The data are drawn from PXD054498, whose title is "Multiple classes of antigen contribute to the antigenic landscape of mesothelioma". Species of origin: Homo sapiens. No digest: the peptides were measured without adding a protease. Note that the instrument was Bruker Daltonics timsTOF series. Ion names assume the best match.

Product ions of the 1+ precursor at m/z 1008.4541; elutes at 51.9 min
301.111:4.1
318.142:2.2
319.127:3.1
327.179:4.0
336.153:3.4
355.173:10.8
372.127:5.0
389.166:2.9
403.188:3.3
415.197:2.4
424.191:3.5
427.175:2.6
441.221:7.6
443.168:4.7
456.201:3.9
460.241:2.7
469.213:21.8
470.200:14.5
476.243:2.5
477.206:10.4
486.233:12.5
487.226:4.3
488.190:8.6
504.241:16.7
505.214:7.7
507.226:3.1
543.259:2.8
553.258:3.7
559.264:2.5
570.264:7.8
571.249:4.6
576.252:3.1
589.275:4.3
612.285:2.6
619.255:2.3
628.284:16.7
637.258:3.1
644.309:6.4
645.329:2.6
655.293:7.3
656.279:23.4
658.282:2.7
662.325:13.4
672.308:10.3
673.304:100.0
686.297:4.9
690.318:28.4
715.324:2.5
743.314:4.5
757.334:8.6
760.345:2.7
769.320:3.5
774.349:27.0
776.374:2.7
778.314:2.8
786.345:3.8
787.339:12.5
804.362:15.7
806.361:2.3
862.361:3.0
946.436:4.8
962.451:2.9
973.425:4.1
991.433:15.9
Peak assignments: 336.15 b3; 355.17 internal-PAW; 415.20 b4-H2O; 469.21 internal-PAWN; 476.24 a5; 486.23 b5-H2O; 504.24 b5; 505.21 y3; 576.25 y4; 656.28 y5-NH3; 662.33 a6; 672.31 b6-H2O; 673.30 y5; 690.32 b6; 774.35 y6; 776.37 a7; 786.35 b7-H2O; 787.34 b7-NH3; 804.36 b7
Candidate sequences:
1. SFTPAWNW [99%]
Mods: none; Theoretical neutral mass: 1007.4501 Da; Bond coverage: 6 of 7; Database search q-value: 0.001; Protein match: Apoptosis-associated speck-like protein containing a CARD (PYCARD, Q9ULZ3); Species: Homo sapiens; Residues whose order the peaks leave open: S1-F2